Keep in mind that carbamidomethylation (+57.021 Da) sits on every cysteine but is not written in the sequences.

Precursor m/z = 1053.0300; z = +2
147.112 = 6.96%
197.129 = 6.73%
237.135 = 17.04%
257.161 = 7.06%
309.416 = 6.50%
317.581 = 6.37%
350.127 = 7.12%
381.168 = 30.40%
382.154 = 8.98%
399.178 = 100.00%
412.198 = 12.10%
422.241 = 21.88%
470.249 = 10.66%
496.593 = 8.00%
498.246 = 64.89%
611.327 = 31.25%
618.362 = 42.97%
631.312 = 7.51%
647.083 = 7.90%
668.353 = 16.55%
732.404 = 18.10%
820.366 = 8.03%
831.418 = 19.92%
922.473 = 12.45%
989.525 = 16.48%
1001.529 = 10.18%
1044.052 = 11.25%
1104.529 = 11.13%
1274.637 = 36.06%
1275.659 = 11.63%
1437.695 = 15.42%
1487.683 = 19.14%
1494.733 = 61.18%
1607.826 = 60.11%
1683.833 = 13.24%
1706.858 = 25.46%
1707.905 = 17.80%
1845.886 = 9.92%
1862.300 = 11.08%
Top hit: NFHVLGYGIDEQNPVFQK 0.99
Modifications: none
Formula: C97H141N25O28
Calculated monoisotopic mass: 2104.0378 Da
Precursor error: +3.6 ppm
Bonds covered: 11 of 17
Ions assigned:
y1	147.112
int. PV	197.129
int. HV	237.135
y2-H2O	257.161
b3-H2O	381.168
b3-NH3	382.154
b3	399.178
y3	422.241
a4	470.249
b4	498.246
b5	611.327
y5	618.362
b6	668.353
y6	732.404
b7	831.418
y16^2	922.473
b9	1001.529
y9	1104.529
y11	1274.637
y12	1437.695
b13	1487.683
y13	1494.733
y14	1607.826
b15	1683.833
y15	1706.858

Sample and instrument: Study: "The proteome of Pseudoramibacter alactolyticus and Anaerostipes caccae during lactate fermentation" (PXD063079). Species listed for the study: Anaerostipes caccae and Pseudoramibacter alactolyticus. Experimental condition: material: cells; time: mid-exponential phase. Digestion protease: trypsin. Measured on Q Exactive (HCD).